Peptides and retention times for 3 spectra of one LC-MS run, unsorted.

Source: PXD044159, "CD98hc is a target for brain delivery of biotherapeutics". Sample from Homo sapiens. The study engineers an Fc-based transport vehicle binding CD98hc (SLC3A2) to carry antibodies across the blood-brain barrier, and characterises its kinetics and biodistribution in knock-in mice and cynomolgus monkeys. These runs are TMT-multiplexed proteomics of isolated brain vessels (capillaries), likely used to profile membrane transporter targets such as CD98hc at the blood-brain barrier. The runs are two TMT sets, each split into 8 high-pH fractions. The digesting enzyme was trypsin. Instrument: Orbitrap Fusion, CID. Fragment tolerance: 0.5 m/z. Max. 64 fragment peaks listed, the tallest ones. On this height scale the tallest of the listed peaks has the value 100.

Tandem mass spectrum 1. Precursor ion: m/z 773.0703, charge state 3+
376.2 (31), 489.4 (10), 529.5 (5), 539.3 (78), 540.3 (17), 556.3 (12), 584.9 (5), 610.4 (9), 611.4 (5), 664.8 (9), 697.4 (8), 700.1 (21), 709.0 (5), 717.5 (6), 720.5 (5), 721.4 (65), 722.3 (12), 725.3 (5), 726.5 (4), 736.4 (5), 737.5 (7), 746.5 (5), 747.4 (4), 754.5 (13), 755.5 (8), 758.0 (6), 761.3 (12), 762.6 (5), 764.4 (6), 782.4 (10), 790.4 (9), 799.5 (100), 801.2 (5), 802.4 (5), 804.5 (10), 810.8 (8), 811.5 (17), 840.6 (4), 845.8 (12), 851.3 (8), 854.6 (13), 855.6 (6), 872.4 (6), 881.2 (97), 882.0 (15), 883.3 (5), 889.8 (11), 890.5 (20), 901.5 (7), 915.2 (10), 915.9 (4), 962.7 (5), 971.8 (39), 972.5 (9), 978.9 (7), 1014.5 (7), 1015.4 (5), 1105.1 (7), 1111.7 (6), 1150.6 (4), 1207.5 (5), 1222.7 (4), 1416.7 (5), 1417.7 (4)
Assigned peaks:
376.2,y1
539.3,y2
610.4,y3
697.4,y4
754.5,y5
901.5,y6
972.5,y7
746.5,y12++
725.3,b7
1014.5,b10
1416.7,b14
782.4,b15++
810.8,b16++
854.6,b17++
889.8,b18++
971.8,b19++
736.4,y5-H2O
700.1,b14-H2O++
881.2,b18-H2O++
540.3,y2 13C
611.4,y3 13C
755.5,y5 13C
1015.4,b10 13C
Top hit: IVGLDQVTGMTETAFGSAYK[TMT6plex]
Chance of being right: 0.99
RT (min): 159.7

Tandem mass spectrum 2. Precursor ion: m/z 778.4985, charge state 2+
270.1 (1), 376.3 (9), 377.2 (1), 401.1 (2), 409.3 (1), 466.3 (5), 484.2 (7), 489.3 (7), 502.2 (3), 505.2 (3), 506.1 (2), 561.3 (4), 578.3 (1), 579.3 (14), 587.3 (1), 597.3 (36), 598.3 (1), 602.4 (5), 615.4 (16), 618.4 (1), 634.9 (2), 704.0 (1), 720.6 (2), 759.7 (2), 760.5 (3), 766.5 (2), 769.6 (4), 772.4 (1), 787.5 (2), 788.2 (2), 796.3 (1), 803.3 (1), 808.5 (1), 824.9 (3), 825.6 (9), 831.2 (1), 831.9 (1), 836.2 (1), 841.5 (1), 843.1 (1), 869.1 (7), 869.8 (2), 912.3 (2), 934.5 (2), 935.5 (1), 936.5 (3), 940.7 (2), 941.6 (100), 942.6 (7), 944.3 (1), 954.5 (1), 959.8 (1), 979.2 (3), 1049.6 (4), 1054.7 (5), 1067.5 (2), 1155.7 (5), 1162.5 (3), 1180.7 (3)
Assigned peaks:
376.3,y1
489.3,y2
602.4,y3
941.6,y6
1054.7,y7
1155.7,y8
401.1,b4
502.2,b5
615.4,b6
1180.7,b11
484.2,b5-H2O
597.3,b6-H2O
936.5,b9-H2O
1049.6,b10-H2O
1162.5,b11-H2O
769.6,precursor-H2O++
377.2,y1 13C
598.3,b6-H2O 13C
942.6,y6 13C
Top hit: STVLTIPEIIIK[TMT6plex]
Chance of being right: 0.99
RT (min): 169.9

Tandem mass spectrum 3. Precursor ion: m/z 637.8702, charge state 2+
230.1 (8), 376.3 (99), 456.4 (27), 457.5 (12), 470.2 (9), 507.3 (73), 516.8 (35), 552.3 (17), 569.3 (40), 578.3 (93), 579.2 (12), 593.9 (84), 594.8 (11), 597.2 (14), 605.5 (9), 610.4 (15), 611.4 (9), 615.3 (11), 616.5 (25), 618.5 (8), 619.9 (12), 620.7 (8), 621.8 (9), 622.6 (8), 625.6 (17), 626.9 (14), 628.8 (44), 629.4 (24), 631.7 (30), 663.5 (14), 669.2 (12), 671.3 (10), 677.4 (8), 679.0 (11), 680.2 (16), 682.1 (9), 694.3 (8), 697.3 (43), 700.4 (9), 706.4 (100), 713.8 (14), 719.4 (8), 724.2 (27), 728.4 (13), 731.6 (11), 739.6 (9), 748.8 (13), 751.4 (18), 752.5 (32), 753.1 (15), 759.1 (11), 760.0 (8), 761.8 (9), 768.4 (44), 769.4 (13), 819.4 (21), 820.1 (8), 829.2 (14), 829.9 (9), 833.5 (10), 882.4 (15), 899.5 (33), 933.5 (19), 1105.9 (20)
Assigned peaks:
376.3,y1
507.3,y2
578.3,y3
706.4,y4
819.4,y5
933.5,y6
516.8,y7++
569.3,b5
697.3,b6
768.4,b7
899.5,b8
552.3,b5-NH3
751.4,b7-NH3
882.4,b8-NH3
628.8,precursor-H2O++
579.2,y3 13C
769.4,b7 13C
Top hit: LEVNLQAMK[TMT6plex]
Chance of being right: 0.99
RT (min): 81.6